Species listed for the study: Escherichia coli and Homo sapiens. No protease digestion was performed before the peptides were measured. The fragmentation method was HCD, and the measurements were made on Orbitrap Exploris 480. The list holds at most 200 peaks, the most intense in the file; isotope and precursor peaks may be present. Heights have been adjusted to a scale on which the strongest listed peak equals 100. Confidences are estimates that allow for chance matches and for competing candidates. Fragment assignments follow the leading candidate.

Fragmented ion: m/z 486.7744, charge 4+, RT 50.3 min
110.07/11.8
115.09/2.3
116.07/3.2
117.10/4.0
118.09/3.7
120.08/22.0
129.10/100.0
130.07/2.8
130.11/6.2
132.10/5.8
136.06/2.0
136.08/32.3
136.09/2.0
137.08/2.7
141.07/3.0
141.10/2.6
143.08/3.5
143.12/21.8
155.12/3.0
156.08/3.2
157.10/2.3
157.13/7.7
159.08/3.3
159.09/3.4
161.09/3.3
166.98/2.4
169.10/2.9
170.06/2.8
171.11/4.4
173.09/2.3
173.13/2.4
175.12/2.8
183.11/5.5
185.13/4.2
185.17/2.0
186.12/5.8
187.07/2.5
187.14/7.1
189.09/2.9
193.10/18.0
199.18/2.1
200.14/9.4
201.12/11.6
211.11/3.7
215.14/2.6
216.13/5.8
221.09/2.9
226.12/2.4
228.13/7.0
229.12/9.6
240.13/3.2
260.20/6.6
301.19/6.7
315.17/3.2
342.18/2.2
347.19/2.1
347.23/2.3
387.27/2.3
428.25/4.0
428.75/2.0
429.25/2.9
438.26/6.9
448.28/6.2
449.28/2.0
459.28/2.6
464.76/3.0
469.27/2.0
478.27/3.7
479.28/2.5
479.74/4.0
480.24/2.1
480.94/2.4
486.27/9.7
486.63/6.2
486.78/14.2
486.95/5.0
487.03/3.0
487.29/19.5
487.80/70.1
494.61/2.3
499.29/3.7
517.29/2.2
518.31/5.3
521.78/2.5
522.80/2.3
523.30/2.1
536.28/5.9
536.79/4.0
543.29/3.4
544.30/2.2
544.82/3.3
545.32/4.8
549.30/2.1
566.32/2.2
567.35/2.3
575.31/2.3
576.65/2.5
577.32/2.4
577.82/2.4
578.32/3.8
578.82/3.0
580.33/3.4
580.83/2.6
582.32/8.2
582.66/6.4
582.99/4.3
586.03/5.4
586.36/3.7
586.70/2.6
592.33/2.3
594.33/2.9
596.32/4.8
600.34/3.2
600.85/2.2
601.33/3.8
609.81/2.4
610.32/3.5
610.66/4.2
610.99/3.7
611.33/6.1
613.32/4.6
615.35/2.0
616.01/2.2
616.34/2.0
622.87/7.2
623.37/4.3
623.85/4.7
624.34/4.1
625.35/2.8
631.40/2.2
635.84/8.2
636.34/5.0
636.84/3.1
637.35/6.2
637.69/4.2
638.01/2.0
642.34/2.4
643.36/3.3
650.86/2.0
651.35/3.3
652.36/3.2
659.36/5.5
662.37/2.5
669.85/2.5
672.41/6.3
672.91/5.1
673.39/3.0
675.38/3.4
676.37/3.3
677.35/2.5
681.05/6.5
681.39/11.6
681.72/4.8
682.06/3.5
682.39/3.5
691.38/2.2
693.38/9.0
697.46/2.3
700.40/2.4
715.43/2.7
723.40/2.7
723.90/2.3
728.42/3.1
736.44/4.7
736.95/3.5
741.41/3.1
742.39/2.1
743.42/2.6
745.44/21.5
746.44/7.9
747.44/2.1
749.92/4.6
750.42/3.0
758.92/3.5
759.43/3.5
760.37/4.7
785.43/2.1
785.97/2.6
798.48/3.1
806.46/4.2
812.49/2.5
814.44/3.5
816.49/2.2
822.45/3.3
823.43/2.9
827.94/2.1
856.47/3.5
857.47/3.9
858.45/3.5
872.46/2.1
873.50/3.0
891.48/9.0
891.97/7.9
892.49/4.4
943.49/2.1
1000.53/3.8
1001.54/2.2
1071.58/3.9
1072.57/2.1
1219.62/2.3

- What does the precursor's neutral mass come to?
  From (m/z − 1.00728) × 4 we get 1943.068 Da.

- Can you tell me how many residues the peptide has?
  Length: 18 residues.

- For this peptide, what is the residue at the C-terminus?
  Residue: valine (V).

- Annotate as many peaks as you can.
  118.09 = y1 | 715.43 = y6 | 816.49 = y7 | 522.80 = y9^2+ | 580.33 = y10^2+ | 623.85 = y11^2+ | 659.36 = y12^2+ | 723.40 = y13^2+ | 758.92 = y14^2+ | 582.32 = y16^3+ | 200.14 = b2 | 315.17 = b3 | 428.25 = b4 | 499.29 = b5 | 693.38 = b13^2+ | 749.92 = b14^2+ | 785.43 = b15^2+ | 229.12 = y2-H2O | 798.48 = y7-H2O | 449.28 = y8-H2O^2+ | 806.46 = y15-H2O^2+ | 183.11 = b2-NH3 | 681.39 = b7-NH3 | 741.41 = b14-NH3^2+ | 523.30 = y9^2+ isotope | 580.83 = y10^2+ isotope | 582.66 = y16^3+ isotope | 582.99 = y16^3+ 2nd isotope | 682.39 = b7-NH3 isotope | 723.90 = y13^2+ isotope | 750.42 = b14^2+ isotope

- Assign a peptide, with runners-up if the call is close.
  AKDIAKASDEVTRLAKEV (near certain)